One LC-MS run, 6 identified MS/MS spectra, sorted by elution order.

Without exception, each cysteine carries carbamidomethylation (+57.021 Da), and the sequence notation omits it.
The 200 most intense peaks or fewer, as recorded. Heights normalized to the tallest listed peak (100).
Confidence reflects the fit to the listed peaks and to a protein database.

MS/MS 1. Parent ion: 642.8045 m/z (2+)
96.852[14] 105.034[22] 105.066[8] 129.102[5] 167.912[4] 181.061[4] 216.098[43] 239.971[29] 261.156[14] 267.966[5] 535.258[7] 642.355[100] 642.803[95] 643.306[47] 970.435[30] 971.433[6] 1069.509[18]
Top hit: SQVTCRYEGGK (90%)
Annotated peaks:
261.16  y3
970.44  y8
1069.51  y9
535.26  y9 2+
216.10  b2
129.10  y1-H2O
642.80  parent 2+
643.31  parent 2+ iso1
971.43  y8 iso1

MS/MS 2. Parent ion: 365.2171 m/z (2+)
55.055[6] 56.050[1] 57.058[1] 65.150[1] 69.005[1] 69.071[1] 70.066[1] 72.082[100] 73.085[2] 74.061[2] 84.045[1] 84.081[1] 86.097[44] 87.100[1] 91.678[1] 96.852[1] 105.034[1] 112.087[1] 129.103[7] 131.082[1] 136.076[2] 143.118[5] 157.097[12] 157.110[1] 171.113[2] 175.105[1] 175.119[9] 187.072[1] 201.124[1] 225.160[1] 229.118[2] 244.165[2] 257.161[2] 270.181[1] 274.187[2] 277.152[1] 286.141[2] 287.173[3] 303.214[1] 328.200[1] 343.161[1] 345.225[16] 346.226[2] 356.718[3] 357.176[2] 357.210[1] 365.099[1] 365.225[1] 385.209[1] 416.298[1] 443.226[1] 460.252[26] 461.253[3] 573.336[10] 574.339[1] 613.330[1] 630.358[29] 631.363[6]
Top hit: VGIDAVR (99%)
Annotated peaks:
175.12  y1
274.19  y2
345.23  y3
460.25  y4
573.34  y5
287.17  y5 2+
630.36  y6
157.10  b2
270.18  b3
385.21  b4
157.11  y1-H2O
257.16  y2-NH3
328.20  y3-NH3
443.23  y4-NH3
613.33  y6-NH3
129.10  a2
143.12  int(GI-CO)
171.11  int(GI)
187.07  int(DA)
201.12  int(ID-CO)
229.12  int(ID)
286.14  int(GID)
357.18  int(GIDA)
72.08  V immonium
86.10  L/I immonium
112.09  R-NH3 immonium
73.09  V immonium iso1
87.10  L/I immonium iso1
346.23  y3 iso1
461.25  y4 iso1
574.34  y5 iso1
631.36  y6 iso1

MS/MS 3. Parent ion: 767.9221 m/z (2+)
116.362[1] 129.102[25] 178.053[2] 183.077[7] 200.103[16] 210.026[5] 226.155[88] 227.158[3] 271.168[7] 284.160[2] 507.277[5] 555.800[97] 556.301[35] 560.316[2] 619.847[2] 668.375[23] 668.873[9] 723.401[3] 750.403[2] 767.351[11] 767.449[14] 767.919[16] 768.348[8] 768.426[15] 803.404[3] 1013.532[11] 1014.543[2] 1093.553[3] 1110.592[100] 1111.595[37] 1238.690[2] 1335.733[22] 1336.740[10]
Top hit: AQPKPPINENISAR (90%)
Annotated peaks:
560.32  y5
803.40  y7
1013.53  y9
507.28  y9 2+
1110.59  y10
555.80  y10 2+
1238.69  y11
619.85  y11 2+
1335.73  y12
668.38  y12 2+
200.10  b2
1093.55  y10-NH3
723.40  y13-H2O 2+
183.08  b2-NH3
767.92  parent 2+
226.16  int(PK)
227.16  int(PK) iso1
556.30  y10 2+ iso1
668.87  y12 2+ iso1
768.43  parent 2+ iso1
1014.54  y9 iso1
1111.60  y10 iso1
1336.74  y12 iso1

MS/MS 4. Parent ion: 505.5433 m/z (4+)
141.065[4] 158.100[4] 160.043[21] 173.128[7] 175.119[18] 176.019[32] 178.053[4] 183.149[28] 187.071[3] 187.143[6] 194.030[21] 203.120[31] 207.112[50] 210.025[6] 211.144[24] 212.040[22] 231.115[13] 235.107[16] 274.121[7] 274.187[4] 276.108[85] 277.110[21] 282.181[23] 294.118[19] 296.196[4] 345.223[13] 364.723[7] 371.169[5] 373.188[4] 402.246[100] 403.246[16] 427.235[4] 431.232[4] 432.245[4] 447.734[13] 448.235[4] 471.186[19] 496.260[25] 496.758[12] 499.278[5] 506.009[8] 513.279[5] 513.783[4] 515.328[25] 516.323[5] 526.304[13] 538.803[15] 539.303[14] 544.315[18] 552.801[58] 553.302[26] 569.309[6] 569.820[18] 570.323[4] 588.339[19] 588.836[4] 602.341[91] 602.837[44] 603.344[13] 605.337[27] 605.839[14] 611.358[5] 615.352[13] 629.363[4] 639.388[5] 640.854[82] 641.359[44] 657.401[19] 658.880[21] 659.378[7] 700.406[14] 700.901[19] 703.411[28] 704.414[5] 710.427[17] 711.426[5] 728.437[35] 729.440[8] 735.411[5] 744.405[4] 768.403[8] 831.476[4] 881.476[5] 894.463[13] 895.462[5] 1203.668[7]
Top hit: ICVEHRVPIVITSLGAVR (99%)
Annotated peaks:
175.12  y1
274.19  y2
345.22  y3
402.25  y4
515.33  y5
703.41  y7
274.12  b2
373.19  b3
894.46  b7
447.73  b7 2+
496.26  b8 2+
552.80  b9 2+
1203.67  b10
602.34  b10 2+
658.88  b11 2+
700.41  b12-H2O 2+
744.41  b13-NH3 2+
403.25  y4 iso1
448.24  b7 2+ iso1
496.76  b8 2+ iso1
553.30  b9 2+ iso1
659.38  b11 2+ iso1
704.41  y7 iso1
895.46  b7 iso1

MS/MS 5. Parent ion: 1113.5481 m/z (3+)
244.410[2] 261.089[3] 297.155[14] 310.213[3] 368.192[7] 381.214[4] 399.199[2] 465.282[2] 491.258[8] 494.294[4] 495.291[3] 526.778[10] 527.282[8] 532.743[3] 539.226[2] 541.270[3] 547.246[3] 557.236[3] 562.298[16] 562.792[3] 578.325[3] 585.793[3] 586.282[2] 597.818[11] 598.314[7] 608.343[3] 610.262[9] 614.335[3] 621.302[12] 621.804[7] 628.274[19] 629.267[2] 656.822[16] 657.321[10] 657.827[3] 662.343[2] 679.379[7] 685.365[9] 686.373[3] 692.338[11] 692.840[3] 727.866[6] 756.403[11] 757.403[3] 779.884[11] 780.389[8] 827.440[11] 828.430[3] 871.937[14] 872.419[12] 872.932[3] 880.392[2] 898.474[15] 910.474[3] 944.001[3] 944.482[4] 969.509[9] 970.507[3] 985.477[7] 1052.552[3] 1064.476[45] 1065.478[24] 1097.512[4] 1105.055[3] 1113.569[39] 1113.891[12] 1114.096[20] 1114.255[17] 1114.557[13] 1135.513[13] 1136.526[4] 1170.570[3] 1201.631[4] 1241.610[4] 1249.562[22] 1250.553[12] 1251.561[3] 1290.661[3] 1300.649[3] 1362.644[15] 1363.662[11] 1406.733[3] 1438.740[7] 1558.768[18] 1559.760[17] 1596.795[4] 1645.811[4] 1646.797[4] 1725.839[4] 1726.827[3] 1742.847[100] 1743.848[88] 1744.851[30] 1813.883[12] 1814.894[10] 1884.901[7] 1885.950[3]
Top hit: EMPAQAPIFGGAAAAAAAPSPVINAPSWFNEER (99%)
Annotated peaks:
547.25  y4
880.39  y6
1064.48  y8
532.74  y8 2+
1135.51  y9
1249.56  y10
1362.64  y11
1558.77  y13
779.88  y13 2+
1645.81  y14
1742.85  y15
871.94  y15 2+
1813.88  y16
1884.90  y17
261.09  b2
557.24  b5
628.27  b6
985.48  b9
1170.57  b12
1241.61  b13
1596.80  b18
1725.84  y15-NH3
539.23  b5-H2O
610.26  b6-H2O
297.16  int(PAQ)
310.21  int(PVI)
368.19  int(PAQA)
381.21  int(PSPV)
494.29  int(PSPVI)
495.29  int(PVINA)
578.33  int(PAQAPI)
608.34  int(PSPVIN)
780.39  y13 2+ iso1
1065.48  y8 iso1
1136.53  y9 iso1
1559.76  y13 iso1
1726.83  y15-NH3 iso1
1743.85  y15 iso1
1744.85  y15 iso2
1814.89  y16 iso1

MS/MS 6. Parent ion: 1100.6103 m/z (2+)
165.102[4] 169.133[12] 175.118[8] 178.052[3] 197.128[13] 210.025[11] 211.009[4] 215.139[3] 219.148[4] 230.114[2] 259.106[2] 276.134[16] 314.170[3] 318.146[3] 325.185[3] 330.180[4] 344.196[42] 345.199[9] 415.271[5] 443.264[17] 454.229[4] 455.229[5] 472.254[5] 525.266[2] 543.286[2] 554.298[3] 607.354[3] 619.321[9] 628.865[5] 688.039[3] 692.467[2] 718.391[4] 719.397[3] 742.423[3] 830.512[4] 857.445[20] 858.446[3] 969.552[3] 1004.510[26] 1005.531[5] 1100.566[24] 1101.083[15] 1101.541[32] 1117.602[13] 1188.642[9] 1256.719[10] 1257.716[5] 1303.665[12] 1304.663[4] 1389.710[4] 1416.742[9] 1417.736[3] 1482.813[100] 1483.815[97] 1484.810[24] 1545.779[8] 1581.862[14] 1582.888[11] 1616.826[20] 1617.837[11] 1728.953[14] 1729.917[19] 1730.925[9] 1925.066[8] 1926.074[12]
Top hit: FQPVFVPEPTVEQTISILR (90%)
Annotated peaks:
175.12  y1
830.51  y7
1256.72  y11
628.87  y11 2+
1482.81  y13
1728.95  y15
1925.07  y17
276.13  b2
472.25  b4
619.32  b5
718.39  b6
259.11  b2-NH3
455.23  b4-NH3
325.19  int(QPV)
344.20  int(PVF)
443.26  int(PVFV)
345.20  int(PVF) iso1
719.40  b6 iso1
1257.72  y11 iso1
1483.82  y13 iso1
1484.81  y13 iso2
1926.07  y17 iso1

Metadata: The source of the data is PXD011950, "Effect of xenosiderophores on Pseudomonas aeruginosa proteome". Source species: Pseudomonas aeruginosa PAO1. The sample: strain: PAO1; material: cell lysate; medium: iron-starvation medium. The proteins had been digested by trypsin. Instrument = Q Exactive.